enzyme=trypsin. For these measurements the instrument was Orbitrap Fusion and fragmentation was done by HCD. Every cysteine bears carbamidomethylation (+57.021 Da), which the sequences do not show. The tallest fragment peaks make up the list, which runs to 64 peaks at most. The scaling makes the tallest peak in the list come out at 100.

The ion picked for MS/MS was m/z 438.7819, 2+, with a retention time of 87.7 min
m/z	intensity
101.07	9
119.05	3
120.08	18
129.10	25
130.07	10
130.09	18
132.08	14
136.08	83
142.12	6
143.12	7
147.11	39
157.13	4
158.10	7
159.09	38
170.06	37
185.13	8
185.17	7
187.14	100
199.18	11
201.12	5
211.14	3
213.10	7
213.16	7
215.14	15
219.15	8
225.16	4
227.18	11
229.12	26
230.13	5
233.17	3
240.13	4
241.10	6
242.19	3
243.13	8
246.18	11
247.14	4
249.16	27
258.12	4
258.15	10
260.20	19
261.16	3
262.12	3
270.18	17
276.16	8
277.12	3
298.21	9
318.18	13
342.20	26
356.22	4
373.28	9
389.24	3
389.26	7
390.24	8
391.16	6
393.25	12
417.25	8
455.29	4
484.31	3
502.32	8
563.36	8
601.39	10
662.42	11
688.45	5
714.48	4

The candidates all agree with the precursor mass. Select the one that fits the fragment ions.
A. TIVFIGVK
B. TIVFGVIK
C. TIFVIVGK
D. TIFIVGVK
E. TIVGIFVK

(E)
Matched b and y ions: 5 for A, 5 for B, 3 for C, 4 for D and 7 for E.

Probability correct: 99%
Fragment ions:
- y1, 147.11
- y2, 246.18
- y3, 393.25
- y5, 563.36
- y6, 662.42
- b2, 215.14
- b5, 484.31
- y1-H2O, 129.10
- y1-NH3, 130.09
- a2, 187.14
- IVG internal, 270.18
- GIF internal, 318.18
- VGIF internal, 417.25
- imm(F), 120.08